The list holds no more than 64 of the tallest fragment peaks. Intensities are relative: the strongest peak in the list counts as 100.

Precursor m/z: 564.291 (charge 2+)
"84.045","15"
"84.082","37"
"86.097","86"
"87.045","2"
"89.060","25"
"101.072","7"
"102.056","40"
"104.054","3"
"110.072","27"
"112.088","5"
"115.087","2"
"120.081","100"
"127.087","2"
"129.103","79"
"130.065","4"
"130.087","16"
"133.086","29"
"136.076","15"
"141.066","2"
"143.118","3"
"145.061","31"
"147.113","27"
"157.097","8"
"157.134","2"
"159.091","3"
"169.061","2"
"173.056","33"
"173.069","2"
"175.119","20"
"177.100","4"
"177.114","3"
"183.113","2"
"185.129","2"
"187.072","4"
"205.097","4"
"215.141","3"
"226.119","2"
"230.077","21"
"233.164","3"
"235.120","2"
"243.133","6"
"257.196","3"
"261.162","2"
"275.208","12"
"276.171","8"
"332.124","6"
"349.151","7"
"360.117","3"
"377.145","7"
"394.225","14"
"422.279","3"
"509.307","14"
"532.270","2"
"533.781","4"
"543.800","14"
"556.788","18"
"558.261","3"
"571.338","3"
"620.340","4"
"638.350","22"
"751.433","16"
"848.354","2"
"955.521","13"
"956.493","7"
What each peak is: 147.11 y1; 275.21 y2; 422.28 y3; 509.31 y4; 638.35 y5; 751.43 y6; 955.52 y8; 173.06 b1; 230.08 b2; 377.15 b3; 129.10 y1-H2O; 130.09 y1-NH3; 257.20 y2-H2O; 620.34 y5-H2O; 145.06 a1; 349.15 a3; 177.10 GF-CO internal; 205.10 GF internal; 215.14 LE-CO internal; 233.16 FL-CO internal; 243.13 LE internal; 261.16 FL internal; 276.17 FK internal; 84.05 immonium E-H2O; 84.08 immonium K-NH3; 86.10 immonium L/I; 102.06 immonium E; 120.08 immonium F
Top hit: [+43.0058]-EGFLESFKK
Probability: 0.99
PTMs: carbamylation on the N-terminus | Elemental formula: C52H78N12O16 | Calculated mass: 1126.5659 Da | Intensity explained: 70% | Organism: Homo sapiens | Observed mass: 1126.567 Da | Order not shown by the fragments: none

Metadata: Organism: Homo sapiens. Sample conditions: material: lung tissue; clinical group: lung squamous cell carcinoma tumor; method: label-free LC-MS/MS, Q Exactive, basic reversed-phase fractionation; fraction: bRPLC fraction 07. Enzyme: trypsin. Tandem mass spectra were obtained by HCD.